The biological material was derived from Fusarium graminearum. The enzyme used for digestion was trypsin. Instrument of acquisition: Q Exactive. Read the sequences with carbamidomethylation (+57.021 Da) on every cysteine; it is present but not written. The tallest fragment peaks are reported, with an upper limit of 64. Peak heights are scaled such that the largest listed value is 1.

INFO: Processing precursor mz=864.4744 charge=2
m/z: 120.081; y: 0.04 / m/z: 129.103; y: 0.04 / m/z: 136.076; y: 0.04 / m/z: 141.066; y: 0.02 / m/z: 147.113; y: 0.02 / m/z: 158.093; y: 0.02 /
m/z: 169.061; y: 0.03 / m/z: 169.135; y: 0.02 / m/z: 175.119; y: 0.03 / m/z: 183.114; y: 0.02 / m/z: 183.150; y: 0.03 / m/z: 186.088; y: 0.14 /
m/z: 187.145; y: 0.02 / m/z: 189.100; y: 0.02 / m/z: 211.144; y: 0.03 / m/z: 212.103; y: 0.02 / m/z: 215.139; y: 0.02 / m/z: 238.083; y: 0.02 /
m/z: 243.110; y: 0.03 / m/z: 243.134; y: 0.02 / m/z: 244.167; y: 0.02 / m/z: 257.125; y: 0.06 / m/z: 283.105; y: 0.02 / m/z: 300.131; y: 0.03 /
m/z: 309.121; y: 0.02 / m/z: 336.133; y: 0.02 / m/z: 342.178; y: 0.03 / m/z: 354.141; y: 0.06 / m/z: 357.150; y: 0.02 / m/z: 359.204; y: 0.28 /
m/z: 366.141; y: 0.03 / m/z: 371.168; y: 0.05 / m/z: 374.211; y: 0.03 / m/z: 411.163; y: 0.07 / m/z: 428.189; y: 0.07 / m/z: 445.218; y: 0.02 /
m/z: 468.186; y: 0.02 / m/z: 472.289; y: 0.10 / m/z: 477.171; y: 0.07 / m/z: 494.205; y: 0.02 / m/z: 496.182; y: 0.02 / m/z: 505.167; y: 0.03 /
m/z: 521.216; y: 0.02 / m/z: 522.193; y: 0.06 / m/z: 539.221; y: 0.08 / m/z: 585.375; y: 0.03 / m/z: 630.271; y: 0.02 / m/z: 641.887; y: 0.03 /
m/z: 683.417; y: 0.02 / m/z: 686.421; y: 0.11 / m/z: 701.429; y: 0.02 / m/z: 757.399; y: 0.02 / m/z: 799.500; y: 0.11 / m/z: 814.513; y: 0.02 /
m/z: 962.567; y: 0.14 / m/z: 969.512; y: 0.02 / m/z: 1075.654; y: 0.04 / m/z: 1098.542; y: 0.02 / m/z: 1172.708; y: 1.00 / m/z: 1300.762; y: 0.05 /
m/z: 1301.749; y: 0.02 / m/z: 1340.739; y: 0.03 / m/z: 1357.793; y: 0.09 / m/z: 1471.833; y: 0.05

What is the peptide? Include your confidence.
{"ANANGQPIYLTLLPSR": "very high, 99%"}

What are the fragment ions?
m/z 136.08: imm. Y
m/z 158.09: a2
m/z 169.06: b2-NH3
m/z 175.12: y1
m/z 183.15: internal PI-CO
m/z 186.09: b2
m/z 187.15: internal LT-CO
m/z 211.14: internal PI
m/z 215.14: internal LT
m/z 243.11: internal ANG
m/z 257.13: b3
m/z 300.13: internal NAN
m/z 342.18: y3-NH3
m/z 354.14: b4-NH3
m/z 357.15: internal NANG
m/z 359.20: y3
m/z 371.17: b4
m/z 374.21: internal PIY
m/z 411.16: b5-NH3
m/z 428.19: b5
m/z 472.29: y4
m/z 539.22: b6-NH3
m/z 585.38: y5
m/z 641.89: y11-H2O++
m/z 686.42: y6
m/z 701.43: internal PIYLTL
m/z 799.50: y7
m/z 962.57: y8
m/z 1075.65: y9
m/z 1172.71: y10
m/z 1300.76: y11
m/z 1357.79: y12
m/z 1471.83: y13

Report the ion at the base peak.
For m/z 1172.708, the assignment is y10: the last 10 residues (PIYLTLLPSR), charge 1+.

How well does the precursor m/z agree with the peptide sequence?
m/z calculated: 864.4756. Resulting error: -1.4 ppm.

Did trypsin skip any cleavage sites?
Missed sites: 0.